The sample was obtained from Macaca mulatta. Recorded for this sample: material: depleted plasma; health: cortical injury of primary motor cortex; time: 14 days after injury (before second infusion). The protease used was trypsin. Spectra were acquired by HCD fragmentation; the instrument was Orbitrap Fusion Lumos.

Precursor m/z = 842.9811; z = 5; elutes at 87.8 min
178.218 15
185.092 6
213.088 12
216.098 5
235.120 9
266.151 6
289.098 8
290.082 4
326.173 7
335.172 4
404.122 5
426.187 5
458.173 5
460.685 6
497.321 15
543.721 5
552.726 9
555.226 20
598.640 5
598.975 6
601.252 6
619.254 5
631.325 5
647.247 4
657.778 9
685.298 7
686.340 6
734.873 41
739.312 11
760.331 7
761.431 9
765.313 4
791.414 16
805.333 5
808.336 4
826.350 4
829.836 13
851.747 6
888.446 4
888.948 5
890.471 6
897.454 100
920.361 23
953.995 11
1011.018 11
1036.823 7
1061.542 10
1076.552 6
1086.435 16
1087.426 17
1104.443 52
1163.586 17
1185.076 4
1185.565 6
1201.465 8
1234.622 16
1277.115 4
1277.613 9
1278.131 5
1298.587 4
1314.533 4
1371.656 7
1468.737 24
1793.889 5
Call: C(cam)GADSKWDPSPPAC(cam)EPSSC(cam)TNLPDIPHASWETYPRPK
Estimated confidence: secure
Mods: carbamidomethylation on C1, carbamidomethylation on C14 and carbamidomethylation on C19; Molecular formula: C182H268N50O60S3; Monoisotopic mass: 4209.8619 Da; Explained intensity: 86%; Bond coverage: 24 of 36; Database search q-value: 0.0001
Assigned peaks:
897.454,y15 2+
1104.443,b10
734.873,y12 2+
1468.737,y12
920.361,b8
555.226,PPAC(cam)E internal
1163.586,y9
1087.426,b10-NH3
791.414,y13 2+
1086.435,b10-H2O
1234.622,y10
497.321,y4
829.836,b15 2+
213.088,DP internal
1011.018,y17 2+
953.995,y16 2+
1061.542,y18 2+
1277.613,y22 2+ isotope
552.726,b10 2+
761.431,y6
235.120,PH internal
289.098,b3
326.173,LPD internal
685.298,b13 2+
890.471,y7
851.747,y22 3+
185.092,PS internal
686.340,y11 2+
460.685,b8 2+
598.975,y15 3+ isotope
1076.552,y8
601.252,b11 2+
266.151,PPA internal
805.333,b7
216.098,TN internal
1793.889,y15
619.254,b6
543.721,b10-H2O 2+
888.948,y15-NH3 2+
598.640,y15 3+
458.173,PAC(cam)E internal
404.122,b4
631.325,PDIPHA internal
290.082,C(cam)E internal
647.247,PSSC(cam)TN internal
765.313,b14 2+
888.446,y15-H2O 2+
1185.076,y20 2+
1277.115,y22 2+